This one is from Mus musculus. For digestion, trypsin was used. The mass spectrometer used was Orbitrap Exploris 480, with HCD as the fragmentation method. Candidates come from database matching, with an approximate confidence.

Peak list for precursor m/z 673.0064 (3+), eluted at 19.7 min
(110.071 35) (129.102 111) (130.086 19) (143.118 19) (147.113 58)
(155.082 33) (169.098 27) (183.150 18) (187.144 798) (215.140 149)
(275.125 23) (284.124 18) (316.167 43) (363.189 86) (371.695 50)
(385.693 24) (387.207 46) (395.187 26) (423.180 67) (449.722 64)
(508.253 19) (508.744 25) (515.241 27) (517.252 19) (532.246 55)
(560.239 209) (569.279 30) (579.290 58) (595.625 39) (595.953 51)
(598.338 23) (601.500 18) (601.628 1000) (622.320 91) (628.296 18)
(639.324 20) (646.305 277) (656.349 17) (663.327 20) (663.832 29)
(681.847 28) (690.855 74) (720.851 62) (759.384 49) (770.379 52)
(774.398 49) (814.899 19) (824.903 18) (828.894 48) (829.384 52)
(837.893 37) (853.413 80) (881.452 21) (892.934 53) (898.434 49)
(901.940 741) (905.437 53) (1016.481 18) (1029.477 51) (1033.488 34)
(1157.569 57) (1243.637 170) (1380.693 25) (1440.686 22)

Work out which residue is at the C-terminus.
K, that is, lysine.

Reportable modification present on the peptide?
Modifications to report: none.

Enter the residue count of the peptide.
Residues: 18.

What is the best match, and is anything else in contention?
TLPGMHHPIQMKPADSEK
P(correct): 99%

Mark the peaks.
mz,ion
601.628,y16+++
187.144,a2
901.940,y16++
646.305,y6
560.239,internal PGMHH
1243.637,y11
215.140,b2
129.102,y1-H2O
622.320,y11++
363.189,y3
853.413,y15++
690.855,y12++
423.180,internal PGMH
147.113,y1
905.437,y8
892.934,y16-H2O++
774.398,y7
759.384,y13++
110.071,immonium H
1033.488,y9
155.082,internal PG
569.279,y15+++
681.847,y12-H2O++
169.098,internal PA
1380.693,y12
508.744,y9-NH3++
598.338,internal PIQMK
275.125,y5++
639.324,y17+++
130.086,y1-NH3
508.253,y9-H2O++
517.252,y9++
284.124,internal PAD
1016.481,y9-NH3
824.903,y14++
628.296,y6-H2O